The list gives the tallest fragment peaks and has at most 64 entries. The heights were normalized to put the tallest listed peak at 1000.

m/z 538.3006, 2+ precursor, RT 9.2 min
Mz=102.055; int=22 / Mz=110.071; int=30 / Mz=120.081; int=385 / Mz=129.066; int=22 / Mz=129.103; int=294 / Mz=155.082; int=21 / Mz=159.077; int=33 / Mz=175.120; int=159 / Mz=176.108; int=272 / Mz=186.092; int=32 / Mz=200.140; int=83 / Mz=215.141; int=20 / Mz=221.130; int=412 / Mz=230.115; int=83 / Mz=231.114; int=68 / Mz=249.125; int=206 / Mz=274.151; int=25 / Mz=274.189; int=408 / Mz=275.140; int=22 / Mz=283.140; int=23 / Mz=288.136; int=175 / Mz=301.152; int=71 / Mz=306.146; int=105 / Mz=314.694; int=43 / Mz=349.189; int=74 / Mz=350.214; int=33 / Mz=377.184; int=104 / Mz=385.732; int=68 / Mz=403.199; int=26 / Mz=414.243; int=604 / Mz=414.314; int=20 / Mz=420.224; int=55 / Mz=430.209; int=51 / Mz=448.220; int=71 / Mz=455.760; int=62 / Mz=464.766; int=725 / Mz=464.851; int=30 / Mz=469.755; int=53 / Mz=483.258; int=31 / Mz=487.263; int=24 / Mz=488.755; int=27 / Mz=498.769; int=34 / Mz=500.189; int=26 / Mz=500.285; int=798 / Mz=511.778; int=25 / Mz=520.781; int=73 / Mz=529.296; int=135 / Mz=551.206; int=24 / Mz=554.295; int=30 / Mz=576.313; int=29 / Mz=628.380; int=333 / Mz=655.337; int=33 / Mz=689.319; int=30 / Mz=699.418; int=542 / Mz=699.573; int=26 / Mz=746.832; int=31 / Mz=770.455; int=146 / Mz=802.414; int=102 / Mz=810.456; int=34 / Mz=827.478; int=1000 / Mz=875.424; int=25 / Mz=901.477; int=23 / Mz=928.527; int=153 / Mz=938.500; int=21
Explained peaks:
175.120 → y1 +R
274.189 → y2 +V
500.285 → y4 +PE
628.380 → y5 +K
314.694 → y5^2
699.418 → y6 +A
350.214 → y6^2
770.455 → y7 +A
385.732 → y7^2
827.478 → y8 +G
414.243 → y8^2
928.527 → y9 +T
464.766 → y9^2
249.125 → b2 +FT
306.146 → b3 +G
377.184 → b4 +A
448.220 → b5 +A
576.313 → b6 +K
802.414 → b8 +PE
901.477 → b9 +V
483.258 → y4-17
810.456 → y8-17
455.760 → y9-18^2
231.114 → b2-18
288.136 → b3-18
430.209 → b5-18
221.130 → a2
349.189 → a4
420.224 → a5
529.296 → parent-18^2
129.066 → int GA
159.077 → int TG
200.140 → int AK
230.115 → int TGA
301.152 → int TGAA
102.055 → immonium E
120.081 → immonium F
What it could be:
1. FTGAAKPEVR, probability 0.99
Modifications: none
Theoretical neutral mass: 1074.5822 Da
Precursor error: +4.1 ppm
Source protein: Alanine--tRNA ligase (alaS, A0A1M6ID53)
Position in protein: 49-58
Neutral mass: 1074.587 Da

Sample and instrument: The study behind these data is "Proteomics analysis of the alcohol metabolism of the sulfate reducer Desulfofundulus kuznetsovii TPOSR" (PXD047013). Organism: Desulfofundulus sp. TPOSR. Peptides were generated by digestion with trypsin. The spectra come from Orbitrap Exploris 480, and fragmentation was by HCD.